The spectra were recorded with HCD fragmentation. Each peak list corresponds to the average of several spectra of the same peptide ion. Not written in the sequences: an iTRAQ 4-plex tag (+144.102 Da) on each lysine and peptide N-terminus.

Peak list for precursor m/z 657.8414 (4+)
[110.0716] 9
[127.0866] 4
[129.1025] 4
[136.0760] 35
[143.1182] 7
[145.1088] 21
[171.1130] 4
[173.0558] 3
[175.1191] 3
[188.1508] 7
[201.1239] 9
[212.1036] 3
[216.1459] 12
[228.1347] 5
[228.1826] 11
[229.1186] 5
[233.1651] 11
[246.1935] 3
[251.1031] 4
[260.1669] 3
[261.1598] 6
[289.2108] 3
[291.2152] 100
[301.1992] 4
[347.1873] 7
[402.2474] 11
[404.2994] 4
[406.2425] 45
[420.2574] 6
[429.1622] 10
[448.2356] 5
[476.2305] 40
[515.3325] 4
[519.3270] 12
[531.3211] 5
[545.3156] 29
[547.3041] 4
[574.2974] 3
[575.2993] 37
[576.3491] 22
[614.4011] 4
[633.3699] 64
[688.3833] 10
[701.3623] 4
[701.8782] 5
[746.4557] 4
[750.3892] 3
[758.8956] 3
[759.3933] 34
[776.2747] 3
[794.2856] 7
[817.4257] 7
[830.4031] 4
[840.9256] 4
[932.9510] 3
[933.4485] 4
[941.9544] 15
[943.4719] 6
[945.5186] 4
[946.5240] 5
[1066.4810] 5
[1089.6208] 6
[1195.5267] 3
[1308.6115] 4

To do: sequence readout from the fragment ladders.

Precursor m/z 657.8414, charge 4+, neutral mass 2627.336 Da.

For the y series, read from the C-terminus and start from water plus a proton (19.018):
y1 291.2152: +272.1974 = K(+144.10)
y2 406.2425: +115.0273 = D
y3 519.3270: +113.0845 = L/I
y4 576.3491: +57.0221 = G
y5 633.3699: +57.0208 = G
y6 746.4557: +113.0858 = L/I
Gap between the last y ion and the whole peptide (MH+): 1881.89 = unidentified residues

b series from the N-terminal end, starting value H+ (1.007):
b1 216.1459: +215.1386 = A with the terminal +144.10
b2 347.1873: +131.0414 = M
b3 476.2305: +129.0432 = E
b4 575.2993: +99.0688 = V
b5 688.3833: +113.0840 = L/I
b6 817.4257: +129.0424 = E
b7 1089.6208: +272.1951 = K(+144.10)

Joining the ladders at b 1089.6208 and y 746.4557: 793.27 = unidentified residues

So far the sequence reads AMEVLEK<gap 793.27>LGGLDK, with masses in place of the unread parts. Mass does not tell L from I, so L stands for either.

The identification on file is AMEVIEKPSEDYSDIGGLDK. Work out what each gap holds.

Gap 793.27 -> PSEDYSD (793.277)
The whole peptide comes to 2627.337 Da, against 2627.336 measured.

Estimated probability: 0.99
Matched peaks:
291.2152  y1 +K
406.2425  y2 +D
519.3270  y3 +L
260.1669  y3++
576.3491  y4 +G
633.3699  y5 +G
746.4557  y6 +I
216.1459  b1 +A
347.1873  b2 +M
476.2305  b3 +E
575.2993  b4 +V
688.3833  b5 +I
817.4257  b6 +E
1089.6208  b7 +K
545.3156  b7++
701.8782  b10++ +PSE
759.3933  b11++ +D
840.9256  b12++ +Y
941.9544  b14++ +SD
750.3892  b11-H2O++
932.9510  b14-H2O++
933.4485  b14-NH3++
188.1508  a1
448.2356  a3
547.3041  a4
143.1182  int. IG-CO
171.1130  int. IG
201.1239  int. EV-CO
228.1347  int. IGG
229.1186  int. EV
251.1031  int. YS
402.2474  int. EK
429.1622  int. PSED
515.3325  int. IEK
614.4011  int. VIEK
136.0760  Y immonium
145.1088  whole tag